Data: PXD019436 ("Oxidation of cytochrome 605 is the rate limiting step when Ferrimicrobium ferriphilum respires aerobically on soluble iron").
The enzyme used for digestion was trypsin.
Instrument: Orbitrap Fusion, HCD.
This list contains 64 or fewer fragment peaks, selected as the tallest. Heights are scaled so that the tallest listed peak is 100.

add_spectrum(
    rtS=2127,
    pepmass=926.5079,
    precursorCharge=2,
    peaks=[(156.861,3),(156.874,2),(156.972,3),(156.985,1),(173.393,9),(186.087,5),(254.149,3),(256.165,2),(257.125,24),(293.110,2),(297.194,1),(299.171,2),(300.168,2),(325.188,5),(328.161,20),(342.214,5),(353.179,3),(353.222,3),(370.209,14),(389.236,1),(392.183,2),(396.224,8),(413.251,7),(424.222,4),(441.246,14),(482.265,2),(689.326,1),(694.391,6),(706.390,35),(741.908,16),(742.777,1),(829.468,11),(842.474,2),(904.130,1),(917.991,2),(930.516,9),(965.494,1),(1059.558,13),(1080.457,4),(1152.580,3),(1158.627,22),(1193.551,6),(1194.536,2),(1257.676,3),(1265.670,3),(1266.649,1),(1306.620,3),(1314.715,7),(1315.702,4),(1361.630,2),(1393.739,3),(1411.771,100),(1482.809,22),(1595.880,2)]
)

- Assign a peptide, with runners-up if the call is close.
  ANAIAPGVVETPLTEQ(deam)IK (prob. 95%)

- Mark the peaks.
  b2 (186.09), internal PGV (254.15), internal AIA (256.17), b3 (257.13), internal NAI (299.17), internal APGV (325.19), a4 (342.21), b4-NH3 (353.18), b4 (370.21), y3 (389.24), a5 (413.25), b5-NH3 (424.22), b5 (441.25), internal PGVVE (482.27), b8 (694.39), y13^2 (706.39), y14^2 (741.91), y7 (829.47), precursor-NH3^2 (917.99), y8 (930.52), y9 (1059.56), y10 (1158.63), y12 (1314.72), y13 (1411.77), y14 (1482.81), y15 (1595.88)